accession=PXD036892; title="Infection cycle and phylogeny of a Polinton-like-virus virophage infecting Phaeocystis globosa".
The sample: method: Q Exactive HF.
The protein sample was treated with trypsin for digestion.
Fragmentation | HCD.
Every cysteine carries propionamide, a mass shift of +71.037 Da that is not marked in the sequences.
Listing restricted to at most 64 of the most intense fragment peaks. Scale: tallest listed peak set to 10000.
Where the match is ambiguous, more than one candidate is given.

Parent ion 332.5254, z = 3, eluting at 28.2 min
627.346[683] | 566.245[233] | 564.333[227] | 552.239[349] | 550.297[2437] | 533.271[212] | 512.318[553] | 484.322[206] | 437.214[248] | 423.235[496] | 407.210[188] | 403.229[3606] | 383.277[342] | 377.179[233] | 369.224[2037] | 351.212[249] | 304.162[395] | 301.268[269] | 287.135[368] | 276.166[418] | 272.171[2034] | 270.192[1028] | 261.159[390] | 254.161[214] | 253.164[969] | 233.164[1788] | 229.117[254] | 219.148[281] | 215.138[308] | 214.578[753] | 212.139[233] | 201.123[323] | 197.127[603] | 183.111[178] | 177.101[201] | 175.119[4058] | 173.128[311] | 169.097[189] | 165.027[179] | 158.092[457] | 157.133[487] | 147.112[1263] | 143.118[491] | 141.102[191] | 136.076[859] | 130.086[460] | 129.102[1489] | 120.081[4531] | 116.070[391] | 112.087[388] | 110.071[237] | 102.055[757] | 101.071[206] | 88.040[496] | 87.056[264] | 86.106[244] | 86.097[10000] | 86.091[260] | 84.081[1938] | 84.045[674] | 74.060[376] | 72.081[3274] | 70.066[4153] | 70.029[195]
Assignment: LRIEDPPR
Estimated confidence: 99%
Molecular formula: C43H74N14O13
Error: -1.6 ppm
Matched intensity: 47%
Backbone bonds with an ion: 6 of 7
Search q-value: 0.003
Protein: Actin-related protein 2 (PANT1444_LOCUS11804, A0A7S0ES19)
Observed mass: 994.554 Da
Residues whose order the peaks leave open: L1-R2
Marked peaks:
627.346[683] "b5" | 566.245[233] "none" | 564.333[227] "none" | 552.239[349] "none" | 550.297[2437] "none" | 533.271[212] "none" | 512.318[553] "b4" | 484.322[206] "a4" | 437.214[248] "none" | 423.235[496] "none" | 407.210[188] "none" | 403.229[3606] "none" | 383.277[342] "b3" | 377.179[233] "none" | 369.224[2037] "y3" | 351.212[249] "y3-H2O" | 304.162[395] "none" | 301.268[269] "none" | 287.135[368] "none" | 276.166[418] "none" | 272.171[2034] "y2" | 270.192[1028] "b2" | 261.159[390] "none" | 254.161[214] "y2-H2O" | 253.164[969] "b2-NH3" | 233.164[1788] "none" | 229.117[254] "none" | 219.148[281] "none" | 215.138[308] "none" | 214.578[753] "none" | 212.139[233] "none" | 201.123[323] "none" | 197.127[603] "none" | 183.111[178] "none" | 177.101[201] "none" | 175.119[4058] "y1" | 173.128[311] "none" | 169.097[189] "none" | 165.027[179] "none" | 158.092[457] "y1-NH3" | 157.133[487] "none" | 147.112[1263] "none" | 143.118[491] "none" | 141.102[191] "none" | 136.076[859] "none" | 130.086[460] "none" | 129.102[1489] "none" | 120.081[4531] "none" | 116.070[391] "none" | 112.087[388] "imm. R-NH3" | 110.071[237] "none" | 102.055[757] "imm. E" | 101.071[206] "none" | 88.040[496] "imm. D" | 87.056[264] "none" | 86.106[244] "none" | 86.097[10000] "imm. L/I" | 86.091[260] "none" | 84.081[1938] "none" | 84.045[674] "imm. E-H2O" | 74.060[376] "none" | 72.081[3274] "none" | 70.066[4153] "imm. P" | 70.029[195] "none"